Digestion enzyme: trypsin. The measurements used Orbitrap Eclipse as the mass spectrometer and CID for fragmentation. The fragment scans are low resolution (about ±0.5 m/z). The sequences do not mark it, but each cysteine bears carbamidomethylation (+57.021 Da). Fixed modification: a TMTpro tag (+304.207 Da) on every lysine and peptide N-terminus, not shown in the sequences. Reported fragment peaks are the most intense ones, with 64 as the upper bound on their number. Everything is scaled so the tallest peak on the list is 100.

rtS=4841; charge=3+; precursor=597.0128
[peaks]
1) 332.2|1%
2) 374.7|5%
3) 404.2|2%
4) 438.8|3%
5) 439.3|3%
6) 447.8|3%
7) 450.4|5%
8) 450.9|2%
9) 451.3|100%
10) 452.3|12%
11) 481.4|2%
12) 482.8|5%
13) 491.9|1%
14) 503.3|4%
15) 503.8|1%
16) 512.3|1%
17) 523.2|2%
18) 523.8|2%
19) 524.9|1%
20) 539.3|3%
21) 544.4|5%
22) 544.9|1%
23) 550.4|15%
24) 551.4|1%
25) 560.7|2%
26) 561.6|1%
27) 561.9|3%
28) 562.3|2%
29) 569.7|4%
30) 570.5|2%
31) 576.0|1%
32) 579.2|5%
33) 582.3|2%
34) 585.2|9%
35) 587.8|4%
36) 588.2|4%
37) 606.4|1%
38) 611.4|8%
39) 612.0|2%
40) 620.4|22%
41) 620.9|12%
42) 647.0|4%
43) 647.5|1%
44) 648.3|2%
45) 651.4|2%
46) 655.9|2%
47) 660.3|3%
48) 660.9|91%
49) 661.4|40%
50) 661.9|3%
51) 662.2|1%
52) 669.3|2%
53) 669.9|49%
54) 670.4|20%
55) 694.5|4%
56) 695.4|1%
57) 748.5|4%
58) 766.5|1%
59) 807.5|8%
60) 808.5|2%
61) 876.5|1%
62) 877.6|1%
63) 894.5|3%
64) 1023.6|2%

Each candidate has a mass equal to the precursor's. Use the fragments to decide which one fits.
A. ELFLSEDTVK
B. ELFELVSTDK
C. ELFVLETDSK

Answer: A, ELFLSEDTVK. Ion matches (b and y): 10 for A, 2 for B and 2 for C.

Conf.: very strong
What each peak is: 451.3 is y(1) | 660.9 is b(9)-18^2+ | 669.9 is b(9)^2+ | 620.4 is b(8)^2+ | 550.4 is y(2) | 452.3 is y(1) isotope | 611.4 is b(8)-18^2+ | 807.5 is b(4) | 748.5 is y(4)-18 | 694.5 is b(3) | 447.8 is b(5)^2+ | 894.5 is b(5) | 1023.6 is b(6) | 651.4 is y(3) | 808.5 is b(4) isotope | 551.4 is y(2) isotope | 695.4 is b(3) isotope